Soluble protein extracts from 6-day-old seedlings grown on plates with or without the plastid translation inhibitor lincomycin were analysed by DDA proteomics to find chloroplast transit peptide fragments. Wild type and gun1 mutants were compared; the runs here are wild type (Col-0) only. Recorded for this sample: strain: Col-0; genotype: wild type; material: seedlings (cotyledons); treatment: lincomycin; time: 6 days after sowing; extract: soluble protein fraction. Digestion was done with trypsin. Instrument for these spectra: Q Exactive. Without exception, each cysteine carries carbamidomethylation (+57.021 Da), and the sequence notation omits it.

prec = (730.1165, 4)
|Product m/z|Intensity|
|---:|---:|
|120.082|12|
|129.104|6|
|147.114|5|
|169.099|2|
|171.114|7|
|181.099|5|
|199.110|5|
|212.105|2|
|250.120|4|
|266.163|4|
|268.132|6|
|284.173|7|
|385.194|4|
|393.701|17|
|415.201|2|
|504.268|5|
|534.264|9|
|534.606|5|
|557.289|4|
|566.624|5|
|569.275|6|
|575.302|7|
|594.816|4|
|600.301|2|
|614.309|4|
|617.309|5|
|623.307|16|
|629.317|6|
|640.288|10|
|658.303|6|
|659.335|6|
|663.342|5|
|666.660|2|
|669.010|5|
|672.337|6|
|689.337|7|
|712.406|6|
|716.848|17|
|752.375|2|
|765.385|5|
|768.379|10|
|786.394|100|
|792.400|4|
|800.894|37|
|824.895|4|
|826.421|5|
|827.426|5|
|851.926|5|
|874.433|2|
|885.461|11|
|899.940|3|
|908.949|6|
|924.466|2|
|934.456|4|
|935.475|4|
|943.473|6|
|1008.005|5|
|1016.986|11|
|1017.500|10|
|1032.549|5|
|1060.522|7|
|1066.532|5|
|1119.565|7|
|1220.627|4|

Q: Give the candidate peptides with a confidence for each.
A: {"RGPEEISGPHKEDPAPTSFVPNAGYHK": "99%"}

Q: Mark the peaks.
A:
* 147.114 = y1
* 284.173 = y2
* 504.268 = y4
* 575.302 = y5
* 689.337 = y6
* 786.394 = y7
* 393.701 = y7²⁺
* 885.461 = y8
* 1032.549 = y9
* 1119.565 = y10
* 1220.627 = y11
* 569.275 = b5
* 385.194 = b7²⁺
* 826.421 = b8
* 1060.522 = b10
* 594.816 = b11²⁺
* 659.335 = b12²⁺
* 716.848 = b13²⁺
* 765.385 = b14²⁺
* 800.894 = b15²⁺
* 534.264 = b15³⁺
* 566.624 = b16³⁺
* 899.940 = b17²⁺
* 600.301 = b17³⁺
* 943.473 = b18²⁺
* 629.317 = b18³⁺
* 1016.986 = b19²⁺
* 1066.532 = b20²⁺
* 924.466 = b26³⁺
* 129.104 = y1-H2O
* 266.163 = y2-H2O
* 212.105 = b4-NH3²⁺
* 752.375 = b7-NH3
* 934.456 = b18-H2O²⁺
* 1008.005 = b19-H2O²⁺
* 169.099 = internal PA
* 171.114 = internal PT-CO
* 181.099 = internal PT-H2O
* 199.110 = internal PT
* 640.288 = internal PNAGYH
* 120.082 = imm. F
* 827.426 = b8 iso1

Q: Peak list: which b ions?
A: b5, b7, b8, b10, b11, b12, b13, b14, b15, b16, b17, b18, b19, b20 and b26.

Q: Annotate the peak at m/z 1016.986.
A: The ion b19²⁺ accounts for m/z 1016.986: the first 19 residues (RGPEEISGPHKEDPAPTSF), charge 2+.